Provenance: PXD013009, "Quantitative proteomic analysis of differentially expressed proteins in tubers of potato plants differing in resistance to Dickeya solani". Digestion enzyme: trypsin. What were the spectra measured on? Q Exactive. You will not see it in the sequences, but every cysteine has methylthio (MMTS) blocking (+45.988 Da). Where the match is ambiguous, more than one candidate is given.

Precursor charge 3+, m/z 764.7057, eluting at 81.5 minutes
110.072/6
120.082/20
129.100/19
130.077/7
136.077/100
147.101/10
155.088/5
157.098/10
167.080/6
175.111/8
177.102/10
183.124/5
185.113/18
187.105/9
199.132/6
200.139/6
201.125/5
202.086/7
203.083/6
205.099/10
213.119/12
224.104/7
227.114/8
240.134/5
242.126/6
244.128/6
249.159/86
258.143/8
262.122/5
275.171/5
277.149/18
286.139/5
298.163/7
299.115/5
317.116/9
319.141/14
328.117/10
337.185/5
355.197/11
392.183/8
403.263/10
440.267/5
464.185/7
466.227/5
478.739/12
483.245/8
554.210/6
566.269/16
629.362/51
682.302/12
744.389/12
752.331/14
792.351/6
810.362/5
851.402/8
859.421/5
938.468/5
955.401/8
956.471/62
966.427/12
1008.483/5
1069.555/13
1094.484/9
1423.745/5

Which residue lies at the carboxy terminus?
Lysine (K)

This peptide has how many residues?
The peptide has 20 residues.

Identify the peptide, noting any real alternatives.
YIDSNFEGPSLLPDDPEKQK
Confidence in the match: 99%
Next best: none in contention

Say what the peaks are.
imm. F at 120.082, imm. Y at 136.077, internal-SL at 201.125, a2 at 249.159, y2-NH3 at 258.143, y2 at 275.171, internal-PDD at 328.117, internal-PEK-H2O at 337.185, internal-PEK at 355.197, b3 at 392.183, y3 at 403.263, y8^2 at 478.739, internal-PDDPE at 554.210, y5 at 629.362, internal-PDDPEK at 682.302, y6 at 744.389, y7 at 859.421, y8-H2O at 938.468, y8 at 956.471, y18^2 at 1008.483, y9 at 1069.555, y13 at 1423.745

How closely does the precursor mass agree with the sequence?
Theoretical m/z = 764.7059, thus error = -0.2 ppm.

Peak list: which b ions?
b3.